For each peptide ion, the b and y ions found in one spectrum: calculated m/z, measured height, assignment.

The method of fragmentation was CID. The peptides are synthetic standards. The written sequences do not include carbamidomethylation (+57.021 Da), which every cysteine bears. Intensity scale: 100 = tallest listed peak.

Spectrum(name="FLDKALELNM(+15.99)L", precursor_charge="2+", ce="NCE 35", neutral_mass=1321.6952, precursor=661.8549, mz=[261.160, 279.137, 288.163, 376.187, 393.180, 474.265, 504.282, 506.264, 522.790, 575.319, 596.308, 635.307, 688.403, 748.391, 817.445, 819.428, 930.529, 947.523, 1044.572, 1062.550, 1175.634, 1191.608], intensity=[5, 7, 1, 2, 22, 1, 4, 23, 6, 8, 100, 20, 34, 1, 29, 3, 34, 2, 11, 16, 1, 5], assignment=["b2", "y2", "b5^2", "b3", "y3", "y8^2", "b4", "y4", "b9^2", "b5", "b10^2", "y5", "b6", "y6", "b7", "y7", "b8", "y8", "b9", "y9", "y10", "b10"])

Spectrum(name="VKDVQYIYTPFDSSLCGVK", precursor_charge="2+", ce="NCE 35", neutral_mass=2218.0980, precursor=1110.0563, mz=[343.198, 442.266, 463.233, 555.268, 570.325, 576.317, 604.322, 663.349, 687.324, 733.388, 735.369, 743.866, 750.381, 822.401, 825.398, 846.472, 865.408, 889.427, 958.959, 987.469, 996.475, 1009.535, 1012.477, 1037.004, 1060.522, 1109.530, 1207.636, 1210.577, 1354.704, 1373.641, 1469.731, 1486.725, 1556.763, 1643.795, 1649.788, 1756.879, 1777.847, 1876.915, 1916.910, 1973.931, 1991.942], intensity=[6, 1, 8, 1, 8, 5, 3, 8, 1, 34, 7, 2, 47, 1, 2, 53, 16, 2, 5, 7, 7, 55, 8, 18, 14, 1, 2, 86, 4, 100, 27, 43, 3, 1, 30, 5, 10, 5, 3, 1, 5], assignment=["b3", "b4", "y4", "y10^2", "b5", "y5", "b10^2", "y6", "y12^2", "b6", "b12^2", "y13^2", "y7", "b14^2", "y14^2", "b7", "y8", "y15^2", "b16^2", "b17^2", "y17^2", "b8", "y9", "b18^2", "y18^2", "y10", "b10", "y11", "b11", "y12", "b12", "y13", "b13", "b14", "y14", "b15", "y15", "y16", "b16", "b17", "y17"])

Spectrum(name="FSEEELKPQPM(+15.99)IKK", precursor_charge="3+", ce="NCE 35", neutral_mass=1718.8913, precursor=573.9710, mz=[235.108, 268.167, 275.208, 316.694, 364.150, 388.292, 429.249, 432.211, 480.737, 493.193, 493.297, 535.327, 549.839, 593.293, 614.360, 622.235, 632.380, 666.811, 678.881, 723.353, 735.320, 743.403, 760.439, 786.919, 787.400, 857.491, 863.415, 960.467, 985.586, 1088.526, 1227.713, 1332.614, 1445.698], intensity=[10, 1, 1, 1, 2, 1, 10, 1, 1, 15, 15, 1, 21, 1, 14, 3, 6, 1, 44, 2, 8, 100, 3, 55, 55, 6, 3, 1, 1, 1, 1, 1, 1], assignment=["b2", "y4^2", "y2", "y5^2", "b3", "y3", "y7^2", "b7^2", "b8^2", "b4", "y8^2", "y4", "y9^2", "b10^2", "y10^2", "b5", "y5", "b11^2", "y11^2", "b12^2", "b6", "y12^2", "y6", "y13^2", "b13^2", "y7", "b7", "b8", "y8", "b9", "y10", "b11", "b12"])

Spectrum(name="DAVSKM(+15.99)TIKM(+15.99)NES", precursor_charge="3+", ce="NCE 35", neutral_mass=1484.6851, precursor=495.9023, mz=[187.071, 235.092, 251.137, 286.140, 312.637, 324.655, 349.135, 369.179, 373.172, 375.179, 419.702, 431.721, 493.220, 496.171, 501.267, 557.268, 569.286, 600.784, 624.266, 626.307, 648.302, 650.318, 685.836, 690.828, 737.350, 749.350, 838.398, 862.434, 985.433, 990.529, 1137.564], intensity=[10, 1, 1, 7, 1, 1, 1, 1, 2, 2, 1, 9, 1, 1, 1, 3, 3, 18, 9, 8, 2, 38, 1, 100, 1, 2, 1, 1, 1, 1, 1], assignment=["b2", "y2", "b5^2", "b3", "y5^2", "b6^2", "y3", "y6^2", "b4", "b7^2", "y7^2", "b8^2", "y8^2", "y4", "b5", "y9^2", "b10^2", "y10^2", "y5", "b11^2", "b6", "y11^2", "y12^2", "b12^2", "y6", "b7", "y7", "b8", "y8", "b9", "b10"])

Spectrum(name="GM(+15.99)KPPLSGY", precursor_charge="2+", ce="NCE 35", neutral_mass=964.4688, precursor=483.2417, mz=[182.081, 205.064, 239.103, 264.136, 320.678, 326.135, 333.159, 364.194, 381.213, 392.705, 430.212, 439.219, 454.731, 527.265, 536.271, 633.324, 640.349, 727.381, 761.419, 784.402], intensity=[31, 22, 19, 1, 1, 20, 14, 3, 1, 17, 2, 2, 11, 1, 2, 100, 31, 27, 54, 30], assignment=["y1", "b2", "y2", "b5^2", "b6^2", "y3", "b3", "b7^2", "y7^2", "b8^2", "b4", "y4", "y8^2", "b5", "y5", "y6", "b6", "b7", "y7", "b8"])